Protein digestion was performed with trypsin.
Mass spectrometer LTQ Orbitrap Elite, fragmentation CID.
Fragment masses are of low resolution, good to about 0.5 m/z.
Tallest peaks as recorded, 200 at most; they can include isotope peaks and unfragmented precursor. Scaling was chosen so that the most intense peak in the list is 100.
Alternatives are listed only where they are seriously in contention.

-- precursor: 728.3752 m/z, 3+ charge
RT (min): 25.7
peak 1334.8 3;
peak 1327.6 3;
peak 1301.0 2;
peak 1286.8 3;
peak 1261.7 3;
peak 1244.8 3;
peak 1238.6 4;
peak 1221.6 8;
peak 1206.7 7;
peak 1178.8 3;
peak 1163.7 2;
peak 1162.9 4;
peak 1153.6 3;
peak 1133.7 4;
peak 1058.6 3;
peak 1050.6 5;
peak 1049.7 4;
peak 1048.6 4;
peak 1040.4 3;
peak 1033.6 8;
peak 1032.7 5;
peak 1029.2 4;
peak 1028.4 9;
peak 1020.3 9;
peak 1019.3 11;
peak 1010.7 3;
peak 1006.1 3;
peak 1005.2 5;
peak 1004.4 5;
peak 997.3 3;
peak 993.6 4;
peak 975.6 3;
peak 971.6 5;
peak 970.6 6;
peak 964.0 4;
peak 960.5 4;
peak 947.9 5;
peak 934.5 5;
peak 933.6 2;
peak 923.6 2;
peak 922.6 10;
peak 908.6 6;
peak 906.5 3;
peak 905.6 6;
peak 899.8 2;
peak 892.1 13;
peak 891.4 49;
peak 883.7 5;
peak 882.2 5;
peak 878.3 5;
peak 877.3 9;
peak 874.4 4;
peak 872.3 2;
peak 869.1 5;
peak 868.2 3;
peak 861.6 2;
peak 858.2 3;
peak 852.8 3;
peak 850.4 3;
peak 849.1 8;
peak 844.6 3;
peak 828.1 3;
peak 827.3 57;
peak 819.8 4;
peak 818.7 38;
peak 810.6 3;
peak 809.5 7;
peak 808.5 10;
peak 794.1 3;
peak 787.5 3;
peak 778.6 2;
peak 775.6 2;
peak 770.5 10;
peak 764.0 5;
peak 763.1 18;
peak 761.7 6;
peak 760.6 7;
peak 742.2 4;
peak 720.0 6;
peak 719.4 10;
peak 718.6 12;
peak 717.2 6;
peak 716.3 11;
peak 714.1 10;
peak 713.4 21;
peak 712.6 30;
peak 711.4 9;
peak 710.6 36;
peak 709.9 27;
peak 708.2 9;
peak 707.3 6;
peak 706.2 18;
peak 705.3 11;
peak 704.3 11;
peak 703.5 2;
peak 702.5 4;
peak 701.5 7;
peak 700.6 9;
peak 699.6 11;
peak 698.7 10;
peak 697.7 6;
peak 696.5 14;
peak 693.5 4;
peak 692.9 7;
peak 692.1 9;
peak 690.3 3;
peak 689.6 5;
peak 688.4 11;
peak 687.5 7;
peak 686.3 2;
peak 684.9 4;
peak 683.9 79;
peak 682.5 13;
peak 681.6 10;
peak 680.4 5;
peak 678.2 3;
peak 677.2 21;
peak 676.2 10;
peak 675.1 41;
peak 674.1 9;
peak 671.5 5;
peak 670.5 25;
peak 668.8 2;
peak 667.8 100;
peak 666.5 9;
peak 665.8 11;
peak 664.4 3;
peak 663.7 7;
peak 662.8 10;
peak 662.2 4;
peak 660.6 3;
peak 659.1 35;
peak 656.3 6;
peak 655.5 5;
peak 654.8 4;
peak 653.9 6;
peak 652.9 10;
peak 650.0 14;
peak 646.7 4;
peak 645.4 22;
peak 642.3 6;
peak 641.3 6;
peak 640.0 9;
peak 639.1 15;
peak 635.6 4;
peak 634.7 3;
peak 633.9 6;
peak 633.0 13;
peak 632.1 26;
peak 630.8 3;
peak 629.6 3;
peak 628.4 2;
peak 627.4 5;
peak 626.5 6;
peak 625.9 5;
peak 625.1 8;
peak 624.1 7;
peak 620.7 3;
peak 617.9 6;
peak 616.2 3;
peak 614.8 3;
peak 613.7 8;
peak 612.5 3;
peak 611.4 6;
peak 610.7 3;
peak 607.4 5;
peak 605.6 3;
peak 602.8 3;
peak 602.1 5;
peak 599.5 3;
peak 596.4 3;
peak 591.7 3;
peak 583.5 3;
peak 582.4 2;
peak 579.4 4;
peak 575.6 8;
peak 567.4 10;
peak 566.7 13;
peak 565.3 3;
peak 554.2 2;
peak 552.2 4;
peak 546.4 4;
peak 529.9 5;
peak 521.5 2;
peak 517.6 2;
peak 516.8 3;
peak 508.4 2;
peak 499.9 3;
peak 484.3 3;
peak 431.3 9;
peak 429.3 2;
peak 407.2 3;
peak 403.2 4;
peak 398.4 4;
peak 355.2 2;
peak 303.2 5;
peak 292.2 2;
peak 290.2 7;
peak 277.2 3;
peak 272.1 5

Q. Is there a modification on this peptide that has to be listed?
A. No modification to report.

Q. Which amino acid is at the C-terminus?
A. K = lysine.

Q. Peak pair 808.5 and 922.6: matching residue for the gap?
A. The spacing comes out at 114.1. That corresponds to asparagine (N), residue mass 114.0.

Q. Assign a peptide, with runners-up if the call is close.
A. SSDLKQTPLYQNYVDRGAK, very strong, 99%

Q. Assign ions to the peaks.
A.
b(4)	403.2
y(4)	431.3
y(5)	546.4
b(10)++	567.4
y(6)	645.4
b(6)	659.1
y(17)+++	670.5
b(12)++	688.4
y(18)+++	699.6
y(12)++	712.6
y(13)++	763.1
y(7)	808.5
y(7) isotope	809.5
y(14)++	827.3
b(15)++	877.3
y(15)++	891.4
y(8)	922.6
y(8) isotope	923.6
b(18)++	1019.3
y(9)	1050.6
b(11)	1261.7

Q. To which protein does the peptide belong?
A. Aminomethyltransferase (gcvT, P64224), residues 2 to 20.

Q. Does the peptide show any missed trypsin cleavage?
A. No cut occurred after K5 and R16, so the count is 2.

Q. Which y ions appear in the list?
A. y4, y5, y6, y7, y8, y9, y12, y13, y14, y15, y17 and y18.